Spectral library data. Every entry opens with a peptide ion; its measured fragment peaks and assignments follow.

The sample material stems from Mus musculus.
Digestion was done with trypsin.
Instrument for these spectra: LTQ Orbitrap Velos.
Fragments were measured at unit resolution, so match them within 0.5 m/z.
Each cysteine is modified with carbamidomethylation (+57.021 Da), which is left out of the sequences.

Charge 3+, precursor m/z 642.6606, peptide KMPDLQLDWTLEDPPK
187.18 = 2
196.08 = 1
199.06 = 1
200.16 = 2
209.22 = 1
211.19 = 2
213.11 = 1
215.17 = 2
219.13 = 2
226.20 = 3 [y2-H2O]
229.18 = 3
235.12 = 1
240.13 = 1
241.43 = 1
242.20 = 1
243.12 = 2
244.25 = 8 [y2]
245.23 = 2
260.26 = 4 [b2]
261.31 = 3
278.33 = 10
323.38 = 4
341.26 = 41 [y3]
342.42 = 8
344.43 = 4
357.28 = 6 [b3]
393.41 = 5
400.99 = 4
413.65 = 6
441.07 = 6
456.36 = 8 [y4]
484.28 = 10 [y8-H2O^2+]
512.25 = 33
529.22 = 13
530.24 = 26
585.35 = 39 [y5 or b5]
586.47 = 59
598.46 = 20 [y10-H2O^2+]
610.95 = 19
615.27 = 57 [b10^2+]
616.32 = 19
662.57 = 11 [b11-H2O^2+ or y11-H2O^2+]
666.54 = 10
671.58 = 11 [y11^2+ or b11^2+]
698.37 = 34 [y6]
699.41 = 14 [y6 isotope]
713.38 = 12 [b6]
718.57 = 16
736.18 = 25 [b12^2+]
769.39 = 21
784.65 = 42
793.57 = 100 [b13^2+]
794.54 = 31
799.50 = 30 [y7]
826.54 = 15 [b7]
841.64 = 14
863.98 = 12
890.26 = 12
941.56 = 12 [b8]
942.62 = 6 [b8 isotope]
958.59 = 9
985.50 = 14 [y8]
986.57 = 7 [y8 isotope]
1007.58 = 16
1008.55 = 5
1074.70 = 7
1075.62 = 5
1082.53 = 4 [y9-H2O]
1100.56 = 5 [y9]
1101.49 = 6
1127.67 = 3 [b9]
1171.31 = 6
1172.45 = 4
1196.50 = 3
1213.56 = 4 [y10]
1214.59 = 4 [y10 isotope]
1215.57 = 4
1228.10 = 2
1309.15 = 1
1323.81 = 1
1440.64 = 2
How sure: secure

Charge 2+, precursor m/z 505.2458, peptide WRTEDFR
158.19 = 1
175.18 = 3 [y1]
190.02 = 2
228.06 = 1
244.22 = 1
246.31 = 1
249.17 = 1
253.20 = 1
262.23 = 1
304.26 = 2
305.33 = 5 [y2-NH3]
322.29 = 96 [y2]
323.30 = 11
343.34 = 2 [b2]
374.95 = 2
382.26 = 6
405.16 = 3
440.53 = 3
446.37 = 4
456.02 = 4
470.02 = 4
476.03 = 10
476.87 = 4
542.70 = 3
545.31 = 4
566.36 = 3 [y4]
573.38 = 3 [b4]
609.37 = 13
610.42 = 6
667.46 = 4 [y5]
670.45 = 4 [b5-H2O]
671.42 = 4
688.36 = 100 [b5]
689.36 = 24 [b5 isotope]
690.06 = 4
745.65 = 2
759.50 = 2
764.63 = 2
797.47 = 1
811.65 = 3
835.67 = 2
836.65 = 2
861.82 = 2
862.60 = 1
873.60 = 3
879.58 = 3
How sure: probable